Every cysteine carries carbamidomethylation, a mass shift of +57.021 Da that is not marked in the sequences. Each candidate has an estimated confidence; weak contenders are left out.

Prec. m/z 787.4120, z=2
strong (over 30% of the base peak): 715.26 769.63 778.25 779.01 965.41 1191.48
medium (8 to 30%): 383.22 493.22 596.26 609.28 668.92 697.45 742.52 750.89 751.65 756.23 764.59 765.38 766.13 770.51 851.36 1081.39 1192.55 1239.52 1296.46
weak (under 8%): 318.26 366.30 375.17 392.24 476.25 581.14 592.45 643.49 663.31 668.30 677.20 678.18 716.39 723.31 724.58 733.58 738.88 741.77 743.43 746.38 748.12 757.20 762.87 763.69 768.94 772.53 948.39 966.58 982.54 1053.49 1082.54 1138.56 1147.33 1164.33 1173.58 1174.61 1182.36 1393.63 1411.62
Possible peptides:
  GYR(+6)PENSTAVTGGPR(+6) (prob. 99%)
Mods: a heavy SILAC label on R3 and a heavy SILAC label on R15
Precursor error: +3.0 ppm
Explained intensity: 48%
Bond coverage: 9 of 14
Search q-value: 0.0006
From protein: Activating signal cointegrator 1 complex subunit 2 (Ascc2, Q91WR3)
Residues: 693-707
Precursor neutral mass: 1572.809 Da
Order taken from the database: G1-R3, P4-E5, S7-T8, A9-V10
Fragment ions: y12 1191.48 | prec-H2O++ 778.25 | y10 965.41 | b5 609.28 | y12 13C 1192.55 | b3 383.22 | b10 1081.39 | b13 1296.46 | y9 851.36 | y12++ 596.26 | y5 493.22 | b12 1239.52 | b14++ 697.45 | a10 1053.49 | b6 723.31 | y7 663.31 | y10 13C 966.58 | b11 1182.36 | a5 581.14 | y10-NH3 948.39 | y4 392.24 | y5-NH3 476.25 | y4-NH3 375.17 | b10 13C 1082.54 | y12-H2O 1173.58 | b14 1393.63 | y8-H2O 746.38

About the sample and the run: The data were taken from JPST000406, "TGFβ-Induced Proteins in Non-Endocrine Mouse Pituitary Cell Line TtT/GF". The material is from Mus musculus. The sample: strain: TtT/GF; material: cultured cells; silac mix: vehicle (light) and SB431542 TGFβ receptor I inhibitor (heavy); fraction: fraction 22. Digestion of the proteins employed trypsin. Data acquired on LTQ Orbitrap. MS2 resolution: low (0.5 m/z tolerance).